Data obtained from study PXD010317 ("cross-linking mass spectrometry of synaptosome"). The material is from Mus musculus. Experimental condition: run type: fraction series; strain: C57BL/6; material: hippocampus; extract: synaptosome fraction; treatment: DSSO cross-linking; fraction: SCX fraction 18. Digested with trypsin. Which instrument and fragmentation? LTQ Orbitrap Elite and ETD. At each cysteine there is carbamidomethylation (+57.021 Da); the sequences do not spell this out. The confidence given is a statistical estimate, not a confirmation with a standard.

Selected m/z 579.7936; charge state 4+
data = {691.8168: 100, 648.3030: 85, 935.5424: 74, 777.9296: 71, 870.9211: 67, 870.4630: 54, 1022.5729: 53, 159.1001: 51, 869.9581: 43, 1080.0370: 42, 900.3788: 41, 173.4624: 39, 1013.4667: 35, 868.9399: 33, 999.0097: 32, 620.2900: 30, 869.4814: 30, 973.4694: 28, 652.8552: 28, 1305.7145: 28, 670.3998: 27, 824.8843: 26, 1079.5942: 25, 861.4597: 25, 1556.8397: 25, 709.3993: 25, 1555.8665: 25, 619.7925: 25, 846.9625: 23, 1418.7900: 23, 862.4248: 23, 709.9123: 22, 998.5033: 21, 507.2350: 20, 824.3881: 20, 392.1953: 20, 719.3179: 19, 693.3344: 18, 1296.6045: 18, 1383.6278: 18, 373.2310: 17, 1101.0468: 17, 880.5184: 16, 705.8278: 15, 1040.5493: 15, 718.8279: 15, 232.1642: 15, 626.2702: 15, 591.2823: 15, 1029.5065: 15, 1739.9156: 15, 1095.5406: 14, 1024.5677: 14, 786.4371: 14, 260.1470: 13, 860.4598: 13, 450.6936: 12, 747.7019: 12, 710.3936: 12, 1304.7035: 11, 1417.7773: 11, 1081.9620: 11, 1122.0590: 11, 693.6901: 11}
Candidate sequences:
1) TLCSM[Oxidation]HHLAPGGSAPPSPLLTR - 0.99
Formula: C99H162N30O30S2
Precursor mass error: -2.7 ppm
Backbone bonds with an ion: 13 of 21
Source protein: Regulating synaptic membrane exocytosis protein 1 (Rims1, Q99NE5)
Location: 996-1017
Matched peaks: 880.52 is y8, 159.10 is z1, 260.15 is z2, 373.23 is z3, 670.40 is z6, 935.54 is z9, 1022.57 is z10, 1079.59 is z11, 1304.70 is z14, 652.86 is z14 2+, 1417.78 is z15, 709.40 is z15 2+, 777.93 is z16 2+, 232.16 is c2, 392.20 is c3, 900.38 is c7, 450.69 is c7 2+, 1013.47 is c8, 507.24 is c8 2+, 591.28 is c10 2+, 619.79 is c11 2+, 648.30 is c12 2+, 691.82 is c13 2+, 824.39 is c16 2+, 1029.51 is c20 2+, 1080.04 is c21 2+, 1305.71 is z14+H, 1418.79 is z15+H, 620.29 is c11 2+ iso1, 824.88 is c16 2+ iso1